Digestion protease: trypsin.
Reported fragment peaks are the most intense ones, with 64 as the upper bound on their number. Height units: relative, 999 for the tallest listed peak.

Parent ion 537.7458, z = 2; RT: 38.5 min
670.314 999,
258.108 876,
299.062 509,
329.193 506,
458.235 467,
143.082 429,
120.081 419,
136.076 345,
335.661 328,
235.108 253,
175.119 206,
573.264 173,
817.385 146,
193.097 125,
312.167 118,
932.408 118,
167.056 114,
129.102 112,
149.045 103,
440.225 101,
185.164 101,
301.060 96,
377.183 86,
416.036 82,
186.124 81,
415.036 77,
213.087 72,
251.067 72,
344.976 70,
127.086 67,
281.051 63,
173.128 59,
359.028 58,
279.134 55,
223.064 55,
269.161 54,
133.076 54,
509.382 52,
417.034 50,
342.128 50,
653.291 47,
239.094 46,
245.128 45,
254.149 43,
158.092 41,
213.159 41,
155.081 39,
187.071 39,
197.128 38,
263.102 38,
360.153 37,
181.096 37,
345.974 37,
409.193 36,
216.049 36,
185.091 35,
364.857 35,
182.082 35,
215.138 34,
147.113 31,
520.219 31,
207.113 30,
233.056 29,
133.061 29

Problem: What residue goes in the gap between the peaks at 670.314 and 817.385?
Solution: It works out to 147.071, which fits phenylalanine (F) (residue mass 147.068).

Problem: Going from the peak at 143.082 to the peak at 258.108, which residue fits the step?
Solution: That is a gap of 115.026, so it matches aspartate (D) (residue mass 115.027).

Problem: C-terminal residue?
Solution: It is arginine (R).

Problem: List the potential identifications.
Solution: AADFPDEPGR (prob. 0.99)

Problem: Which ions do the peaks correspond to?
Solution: 670.31: y6, 258.11: b3, 329.19: y3, 458.24: y4, 143.08: b2, 120.08: imm(F), 335.66: y6++, 235.11: internal DF-CO, 175.12: y1, 573.26: y5, 817.39: y7, 312.17: y3-NH3, 932.41: y8, 440.23: y4-H2O, 213.09: internal PD, 127.09: internal PG-CO, 342.13: internal PDE, 653.29: y6-NH3, 245.13: internal FP, 158.09: y1-NH3, 155.08: internal PG, 187.07: internal AD, 263.10: internal DF, 360.15: internal DFP, 409.19: y7++, 185.09: internal PD-CO

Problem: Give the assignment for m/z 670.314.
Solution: The peak at m/z 670.314 belongs to y6, i.e. the last 6 residues (PDEPGR), charge 1+.

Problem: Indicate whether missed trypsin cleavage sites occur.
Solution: None present.

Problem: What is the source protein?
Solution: Uncharacterized protein (PTSG_10987, F2USD6, Salpingoeca rosetta), residues 737 to 746.